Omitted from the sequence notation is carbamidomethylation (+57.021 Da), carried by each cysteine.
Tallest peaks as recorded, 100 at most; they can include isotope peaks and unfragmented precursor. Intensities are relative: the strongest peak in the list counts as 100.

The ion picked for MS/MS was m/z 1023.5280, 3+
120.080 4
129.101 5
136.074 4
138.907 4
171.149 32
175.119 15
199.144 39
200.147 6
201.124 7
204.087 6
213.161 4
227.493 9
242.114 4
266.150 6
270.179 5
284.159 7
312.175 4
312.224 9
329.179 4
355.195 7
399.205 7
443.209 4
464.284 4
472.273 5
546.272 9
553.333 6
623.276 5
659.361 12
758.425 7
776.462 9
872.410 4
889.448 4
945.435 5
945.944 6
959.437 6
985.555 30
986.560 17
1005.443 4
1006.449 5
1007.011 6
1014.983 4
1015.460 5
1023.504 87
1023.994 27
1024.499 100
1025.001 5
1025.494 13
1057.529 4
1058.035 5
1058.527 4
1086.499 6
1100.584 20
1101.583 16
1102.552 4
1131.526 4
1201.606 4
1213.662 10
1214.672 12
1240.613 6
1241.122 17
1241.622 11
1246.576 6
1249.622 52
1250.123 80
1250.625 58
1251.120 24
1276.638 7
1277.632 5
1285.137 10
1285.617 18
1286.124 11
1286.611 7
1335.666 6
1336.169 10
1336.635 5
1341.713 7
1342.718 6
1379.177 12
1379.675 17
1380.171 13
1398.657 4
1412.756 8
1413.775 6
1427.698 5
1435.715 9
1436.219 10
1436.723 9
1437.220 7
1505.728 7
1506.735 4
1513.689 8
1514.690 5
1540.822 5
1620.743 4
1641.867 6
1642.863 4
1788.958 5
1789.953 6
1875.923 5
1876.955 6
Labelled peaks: immonium F at 120.080, a2 at 171.149, y1 at 175.119, b2 at 199.144, b2 iso1 at 200.147, int. LS at 201.124, int. GLV at 270.179, y2 at 312.175, b3 at 312.224, y3 at 399.205, y4 at 546.272, b6-H2O at 553.333, int. PGTETH at 623.276, y5 at 659.361, y6 at 758.425, y9 at 985.555, y9 iso1 at 986.560, y18^2+ at 1007.011, y19^2+ at 1057.529, y19^2+ iso1 at 1058.035, y10 at 1100.584, y10 iso1 at 1101.583, y11 at 1213.662, y11 iso1 at 1214.672, y23-H2O^2+ at 1240.613, y23-NH3^2+ at 1241.122, y23-NH3^2+ iso1 at 1241.622, y23^2+ at 1249.622, y23^2+ iso1 at 1250.123, y23^2+ iso2 at 1250.625, y23^2+ iso3 at 1251.120, y24-NH3^2+ at 1276.638, y24^2+ at 1285.137, b26^2+ at 1335.666, b26^2+ iso1 at 1336.169, y12 at 1341.713, y12 iso1 at 1342.718, y26^2+ at 1379.177, y26^2+ iso1 at 1379.675, y26^2+ iso2 at 1380.171, y13 at 1412.756, b14 at 1427.698, y27^2+ at 1435.715, y27^2+ iso1 at 1436.219, y27^2+ iso2 at 1436.723, y27^2+ iso3 at 1437.220, y14 at 1540.822, y15 at 1641.867, y15 iso1 at 1642.863, y16 at 1788.958, y16 iso1 at 1789.953
Proposed sequence: VVLSTAPGTETHSFTQAQLDGGLVLFSHR
Estimated probability: 99%
Alternatives: nothing close
Chemical formula: C136H214N38O43
Monoisotopic mass: 3067.5727 Da
Precursor error: -3.4 ppm
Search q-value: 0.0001
Species: Bos taurus

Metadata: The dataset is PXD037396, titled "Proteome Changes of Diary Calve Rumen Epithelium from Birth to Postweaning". Sample from Bos taurus. Rumen epithelium ground in liquid nitrogen, lysed in urea buffer, reduced, alkylated, acetone precipitated, trypsin digested and C18 desalted. Label-free nanoLC-MS/MS on a C18 column with a Q Exactive HF, data-dependent top-40 HCD. Sample details: strain: Holstein; material: rumen epithelium. Enzyme: trypsin. Tandem mass spectra were obtained on Q Exactive HF by means of HCD fragmentation.